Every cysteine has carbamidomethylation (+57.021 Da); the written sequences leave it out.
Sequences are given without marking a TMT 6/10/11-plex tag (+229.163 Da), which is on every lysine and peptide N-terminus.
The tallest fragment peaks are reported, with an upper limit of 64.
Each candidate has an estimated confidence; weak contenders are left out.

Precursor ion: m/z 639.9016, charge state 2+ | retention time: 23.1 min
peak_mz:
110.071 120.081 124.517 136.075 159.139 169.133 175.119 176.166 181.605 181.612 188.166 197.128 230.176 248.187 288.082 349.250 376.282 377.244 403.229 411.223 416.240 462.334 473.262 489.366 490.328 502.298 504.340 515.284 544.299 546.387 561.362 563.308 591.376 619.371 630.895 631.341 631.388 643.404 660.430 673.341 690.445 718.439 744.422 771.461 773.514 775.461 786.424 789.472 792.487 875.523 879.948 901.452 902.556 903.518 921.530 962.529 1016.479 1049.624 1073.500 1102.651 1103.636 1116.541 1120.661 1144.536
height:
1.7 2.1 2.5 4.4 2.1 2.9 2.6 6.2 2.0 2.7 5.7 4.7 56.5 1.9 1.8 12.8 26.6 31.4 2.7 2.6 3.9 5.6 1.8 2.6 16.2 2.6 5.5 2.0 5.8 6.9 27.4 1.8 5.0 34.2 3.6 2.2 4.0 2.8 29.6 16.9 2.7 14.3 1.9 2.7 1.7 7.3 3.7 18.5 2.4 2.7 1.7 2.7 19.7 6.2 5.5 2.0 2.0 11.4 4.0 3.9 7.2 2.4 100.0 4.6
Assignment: FLGLENK (prob. 80%)
Precursor neutral mass: 1277.789 Da
Peak assignments:
* 120.081 = imm. F
* 349.250 = a1
* 376.282 = y1
* 377.244 = b1
* 462.334 = a2
* 490.328 = b2
* 619.371 = y3
* 630.895 = parent-H2O^2
* 631.388 = parent-NH3^2
* 660.430 = b4
* 771.461 = b5-H2O
* 789.472 = b5
* 875.523 = a6
* 902.556 = y6
* 903.518 = b6

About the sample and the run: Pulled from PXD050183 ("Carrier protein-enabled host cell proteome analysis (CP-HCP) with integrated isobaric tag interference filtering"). Sampled organism(s): Escherichia coli. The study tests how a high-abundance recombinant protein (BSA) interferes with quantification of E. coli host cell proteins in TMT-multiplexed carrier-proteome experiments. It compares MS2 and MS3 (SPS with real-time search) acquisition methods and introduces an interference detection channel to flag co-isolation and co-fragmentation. Conditions of this sample: strain: DH5-alpha; material: cell lysate digest; medium: LB broth. Digestion enzyme: trypsin. The measurements used Orbitrap Fusion as the mass spectrometer and HCD for fragmentation.